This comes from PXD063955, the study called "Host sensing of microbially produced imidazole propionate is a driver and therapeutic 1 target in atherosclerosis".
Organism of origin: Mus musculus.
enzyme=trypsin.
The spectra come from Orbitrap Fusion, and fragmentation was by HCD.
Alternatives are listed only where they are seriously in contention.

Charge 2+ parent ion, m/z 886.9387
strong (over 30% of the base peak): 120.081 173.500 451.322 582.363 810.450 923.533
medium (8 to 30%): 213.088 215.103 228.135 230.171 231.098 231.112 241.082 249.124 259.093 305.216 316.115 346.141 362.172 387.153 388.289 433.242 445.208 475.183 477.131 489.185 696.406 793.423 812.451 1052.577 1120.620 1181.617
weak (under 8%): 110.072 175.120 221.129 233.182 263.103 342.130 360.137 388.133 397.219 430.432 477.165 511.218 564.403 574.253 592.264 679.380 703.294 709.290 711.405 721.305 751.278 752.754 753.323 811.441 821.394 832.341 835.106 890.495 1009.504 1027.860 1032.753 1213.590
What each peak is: 451.32 y1; 582.36 y2; 696.41 y3; 810.45 y4; 923.53 y5; 1052.58 y6; 1181.62 y7; 215.10 b2; 362.17 b3; 592.26 b5; 721.31 b6; 679.38 y3-NH3; 793.42 y4-NH3; 445.21 b4-H2O; 574.25 b5-H2O; 703.29 b6-H2O; 832.34 b7-H2O; 213.09 internal TE-H2O; 221.13 internal FT-CO; 228.14 internal IN; 231.10 internal TE; 231.11 internal FT-H2O; 241.08 internal EE-H2O; 249.12 internal FT; 259.09 internal EE; 263.10 internal DF; 360.14 internal NNM; 388.13 internal EEE; 489.19 internal TEEE; 120.08 imm(F); 305.22 intact tag
Assignment: VDFTEEEINNMK[TMTpro], high, 99%
Mass error: +0.3 ppm; Explained intensity: 61%; Backbone bonds with an ion: 9 of 11